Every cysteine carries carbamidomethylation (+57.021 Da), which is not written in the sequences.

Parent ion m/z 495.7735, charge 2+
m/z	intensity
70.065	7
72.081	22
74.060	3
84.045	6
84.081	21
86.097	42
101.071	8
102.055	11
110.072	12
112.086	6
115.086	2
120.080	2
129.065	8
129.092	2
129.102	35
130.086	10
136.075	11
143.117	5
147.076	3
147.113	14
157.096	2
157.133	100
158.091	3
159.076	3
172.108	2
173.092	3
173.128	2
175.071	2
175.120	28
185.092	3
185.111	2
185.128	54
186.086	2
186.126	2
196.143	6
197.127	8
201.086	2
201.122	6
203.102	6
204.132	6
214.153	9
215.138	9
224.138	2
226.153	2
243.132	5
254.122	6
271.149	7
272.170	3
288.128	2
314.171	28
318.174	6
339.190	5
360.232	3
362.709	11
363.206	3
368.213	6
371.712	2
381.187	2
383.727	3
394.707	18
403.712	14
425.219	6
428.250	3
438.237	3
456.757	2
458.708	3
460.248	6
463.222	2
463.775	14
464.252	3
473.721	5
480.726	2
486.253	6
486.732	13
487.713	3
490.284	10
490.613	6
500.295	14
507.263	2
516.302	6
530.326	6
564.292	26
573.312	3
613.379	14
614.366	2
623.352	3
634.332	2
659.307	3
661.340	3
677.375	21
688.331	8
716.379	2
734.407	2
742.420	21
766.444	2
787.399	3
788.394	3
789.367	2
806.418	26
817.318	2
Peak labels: 175.12: y1 +R | 360.23: y3 +GK | 507.26: y4 +M(ox) | 564.29: y5 +G | 677.38: y6 +I | 339.19: y6++ | 806.42: y7 +E | 403.71: y7++ | 460.25: y8++ +I | 185.13: b2 +AI | 314.17: b3 +E | 688.33: b7 | 158.09: y1-NH3 | 500.30: y5-CH4SO | 613.38: y6-CH4SO | 742.42: y7-CH4SO | 371.71: y7-CH4SO++ | 394.71: y7-H2O++ | 157.13: a2 | 463.78: precursor-CH4SO++ | 215.14: int IE-CO | 243.13: int IE | 84.05: immonium E-H2O | 84.08: immonium K-NH3 | 86.10: immonium L/I | 102.06: immonium E | 112.09: immonium R-NH3
Sequence: AIEIGM(ox)GKR
Confidence in the match: secure
Modified residues: oxidation on M6; Chemical formula: C41H75N13O13S; Measured neutral mass: 989.532 Da

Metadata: Enzyme used for proteolysis: trypsin.